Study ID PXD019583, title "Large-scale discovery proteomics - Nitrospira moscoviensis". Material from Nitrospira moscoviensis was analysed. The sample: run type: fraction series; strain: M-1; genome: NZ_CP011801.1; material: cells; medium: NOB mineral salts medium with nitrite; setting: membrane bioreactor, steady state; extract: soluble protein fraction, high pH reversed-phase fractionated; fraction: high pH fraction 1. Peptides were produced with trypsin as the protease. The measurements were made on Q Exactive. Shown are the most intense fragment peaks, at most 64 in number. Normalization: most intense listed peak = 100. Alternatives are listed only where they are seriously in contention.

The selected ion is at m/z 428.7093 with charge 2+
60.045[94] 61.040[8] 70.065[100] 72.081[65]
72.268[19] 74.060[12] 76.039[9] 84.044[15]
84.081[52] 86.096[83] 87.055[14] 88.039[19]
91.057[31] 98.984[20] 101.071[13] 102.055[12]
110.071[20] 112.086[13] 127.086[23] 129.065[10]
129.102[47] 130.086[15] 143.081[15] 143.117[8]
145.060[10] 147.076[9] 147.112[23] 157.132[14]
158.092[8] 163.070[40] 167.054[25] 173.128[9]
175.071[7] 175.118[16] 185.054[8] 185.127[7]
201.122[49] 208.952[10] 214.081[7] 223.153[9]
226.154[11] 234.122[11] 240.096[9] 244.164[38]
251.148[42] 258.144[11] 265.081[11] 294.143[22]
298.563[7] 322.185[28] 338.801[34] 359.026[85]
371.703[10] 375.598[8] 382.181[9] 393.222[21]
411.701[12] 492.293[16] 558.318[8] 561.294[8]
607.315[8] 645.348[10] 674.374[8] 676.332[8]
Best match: LHAAVDSSG (prob. 99%)
PTMs: none | Elemental formula: C35H57N11O14 | Calculated mass: 855.4086 Da | Matched intensity: 34% | Bond coverage: 7 of 8 | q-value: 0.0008 | Source protein: Glucose-1-phosphate adenylyltransferase (glgC1, A0A0K2GD78) | Protein positions: 404-412 | Measured neutral mass: 855.404 Da
Fragment ions: 60.045 (imm S), 72.081 (imm V), 76.039 (y1), 86.096 (imm L/I), 88.039 (imm D), 110.071 (imm H), 145.060 (y2-H2O), 163.070 (y2), 223.153 (a2), 251.148 (b2), 322.185 (b3), 393.222 (b4), 492.293 (b5), 607.315 (b6), 676.332 (b7-H2O)